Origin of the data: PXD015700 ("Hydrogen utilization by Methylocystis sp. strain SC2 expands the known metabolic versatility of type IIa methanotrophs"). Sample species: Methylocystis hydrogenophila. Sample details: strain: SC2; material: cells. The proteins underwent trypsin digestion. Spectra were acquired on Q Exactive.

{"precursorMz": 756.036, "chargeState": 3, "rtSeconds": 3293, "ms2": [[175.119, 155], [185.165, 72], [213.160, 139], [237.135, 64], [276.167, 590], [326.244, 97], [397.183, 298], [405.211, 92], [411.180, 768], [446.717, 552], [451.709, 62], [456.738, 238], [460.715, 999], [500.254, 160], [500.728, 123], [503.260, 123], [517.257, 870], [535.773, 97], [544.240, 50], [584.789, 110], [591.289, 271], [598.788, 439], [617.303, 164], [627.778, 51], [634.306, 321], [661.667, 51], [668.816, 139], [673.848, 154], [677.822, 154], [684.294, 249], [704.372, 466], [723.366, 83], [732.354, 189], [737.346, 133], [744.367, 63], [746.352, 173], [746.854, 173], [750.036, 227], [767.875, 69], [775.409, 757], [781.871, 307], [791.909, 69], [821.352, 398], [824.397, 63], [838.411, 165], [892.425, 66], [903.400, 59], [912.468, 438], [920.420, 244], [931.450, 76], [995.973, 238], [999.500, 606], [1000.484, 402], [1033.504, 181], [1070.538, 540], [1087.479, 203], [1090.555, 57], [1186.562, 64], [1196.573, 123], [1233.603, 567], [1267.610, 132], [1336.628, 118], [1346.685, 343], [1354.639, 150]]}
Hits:
#1 GPEREDHVLYASHALWETR, 99%
Calculated monoisotopic mass: 2265.0927 Da | Intensity explained: 83% | Bond coverage: 14 of 18 | Precursor neutral mass: 2265.086 Da
Annotated peaks:
175.119,y1
185.165,VL-CO internal
213.160,VL internal
237.135,HV internal
276.167,y2
405.211,y3
411.180,b7(2+)
451.709,b8-H2O(2+)
456.738,y7(2+)
460.715,b8(2+)
500.254,y8(2+)
517.257,b9(2+)
535.773,y9(2+)
591.289,y4
598.788,b10(2+)
617.303,y10(2+)
634.306,b11(2+)
661.667,y16(3+)
668.816,b12-H2O(2+)
673.848,y11(2+)
677.822,b12(2+)
684.294,b6
704.372,y5
737.346,b13-H2O(2+)
746.352,b13(2+)
746.854,b13(2+) 13C
750.036,precursor-H2O(3+)
775.409,y6
781.871,b14(2+)
791.909,y13(2+)
821.352,b7
838.411,b15(2+)
892.425,a8
903.400,b8-NH3
912.468,y7
920.420,b8
931.450,b16(2+)
995.973,b17(2+)
999.500,y8
1033.504,b9
1070.538,y9
1196.573,b10
1233.603,y10
1267.610,b11
1336.628,b12-H2O
1346.685,y11
1354.639,b12